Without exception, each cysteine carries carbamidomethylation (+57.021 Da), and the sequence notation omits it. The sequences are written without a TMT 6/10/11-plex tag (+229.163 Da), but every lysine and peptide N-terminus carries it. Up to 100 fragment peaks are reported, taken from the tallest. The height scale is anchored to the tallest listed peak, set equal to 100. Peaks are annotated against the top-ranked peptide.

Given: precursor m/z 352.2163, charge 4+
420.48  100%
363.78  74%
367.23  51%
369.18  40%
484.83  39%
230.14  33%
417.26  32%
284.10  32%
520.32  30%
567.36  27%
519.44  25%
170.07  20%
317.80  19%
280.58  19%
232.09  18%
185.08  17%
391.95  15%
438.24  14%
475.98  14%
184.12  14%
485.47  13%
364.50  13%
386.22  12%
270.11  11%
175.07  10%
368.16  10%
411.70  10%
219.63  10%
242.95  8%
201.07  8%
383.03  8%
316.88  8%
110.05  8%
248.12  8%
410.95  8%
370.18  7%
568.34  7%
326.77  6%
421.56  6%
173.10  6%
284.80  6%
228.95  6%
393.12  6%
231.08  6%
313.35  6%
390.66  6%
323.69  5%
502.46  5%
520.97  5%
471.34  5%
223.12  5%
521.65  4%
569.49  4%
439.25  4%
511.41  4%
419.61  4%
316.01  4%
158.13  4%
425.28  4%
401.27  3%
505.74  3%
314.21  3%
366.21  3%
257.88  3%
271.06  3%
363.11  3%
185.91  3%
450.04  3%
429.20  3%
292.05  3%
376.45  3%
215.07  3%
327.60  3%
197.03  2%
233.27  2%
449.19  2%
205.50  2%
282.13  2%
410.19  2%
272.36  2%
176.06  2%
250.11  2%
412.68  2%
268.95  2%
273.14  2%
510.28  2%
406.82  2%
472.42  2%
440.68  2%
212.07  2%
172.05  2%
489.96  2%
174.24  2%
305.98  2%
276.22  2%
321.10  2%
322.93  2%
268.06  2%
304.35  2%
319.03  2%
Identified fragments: 420.48 = y5++; 363.78 = y4++; 367.23 = b1; 369.18 = y3; 484.83 = y6++; 284.10 = b3++; 520.32 = y7++; 567.36 = b3; 519.44 = b5++; 232.09 = y2; 185.08 = y3++; 438.24 = b2; 184.12 = b1++; 175.07 = y1; 368.16 = b1 13C; 219.63 = b2++; 110.05 = immonium H; 370.18 = y3 13C; 568.34 = b3 13C; 439.25 = b2 13C
Possible identities:
- HAEIKHGR: confident
Chemical formula: C56[13C]8H106N18[15N]2O15; Error: +0.4 ppm; Neutral mass: 1404.836 Da; Residues whose order the peaks leave open: none

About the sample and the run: Material from Pelagomonas calceolata was analysed. The sample: strain: CCMP1756; material: cells; medium: Aquil synthetic seawater; mixed conditions: iron replete, deplete and resupply at high and low light, day and night, plus pooled reference; fraction: 3. Protease: trypsin. Acquisition details: instrument LTQ Orbitrap Velos, fragmentation CID. The fragment scans are low resolution (about ±0.5 m/z).